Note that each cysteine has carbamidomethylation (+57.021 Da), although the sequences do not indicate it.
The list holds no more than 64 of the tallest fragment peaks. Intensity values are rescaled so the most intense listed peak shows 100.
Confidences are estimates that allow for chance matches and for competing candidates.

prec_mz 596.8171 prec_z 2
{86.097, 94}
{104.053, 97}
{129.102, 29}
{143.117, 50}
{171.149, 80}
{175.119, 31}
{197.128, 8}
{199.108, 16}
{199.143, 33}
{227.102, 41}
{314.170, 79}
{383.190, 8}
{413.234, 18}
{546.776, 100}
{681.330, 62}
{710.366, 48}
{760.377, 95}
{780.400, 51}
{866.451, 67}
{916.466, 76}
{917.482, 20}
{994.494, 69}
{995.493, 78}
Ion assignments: 171.15 [a(2)], 175.12 [y(1)], 199.14 [b(2)], 314.17 [b(3)], 413.23 [b(4)], 681.33 [y(6)], 780.40 [y(7)], 994.49 [y(9)], 995.49 [y(9) isotope]
Best candidate: VVDVVGQFSSR [secure]
Precursor mass error: -4.3 ppm; Cleavages seen: 5 of 10; Species: Pseudomonas putida; Stretches of unproven order: G6-S10

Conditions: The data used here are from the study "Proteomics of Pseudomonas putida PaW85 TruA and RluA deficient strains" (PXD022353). Species sampled: Pseudomonas putida KT2440. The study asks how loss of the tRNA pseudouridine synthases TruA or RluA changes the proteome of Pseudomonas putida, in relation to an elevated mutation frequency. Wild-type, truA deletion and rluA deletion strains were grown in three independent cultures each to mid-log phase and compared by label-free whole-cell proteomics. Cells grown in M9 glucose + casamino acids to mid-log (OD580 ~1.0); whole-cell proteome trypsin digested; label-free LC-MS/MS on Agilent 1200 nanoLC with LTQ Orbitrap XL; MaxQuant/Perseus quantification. Experimental condition: strain: PaW85 (KT2440 isogenic); material: whole cells; genotype: wild type; medium: M9 glucose + casamino acids; time: mid-log phase. Protein digestion was performed with trypsin. Instrument | LTQ Orbitrap XL.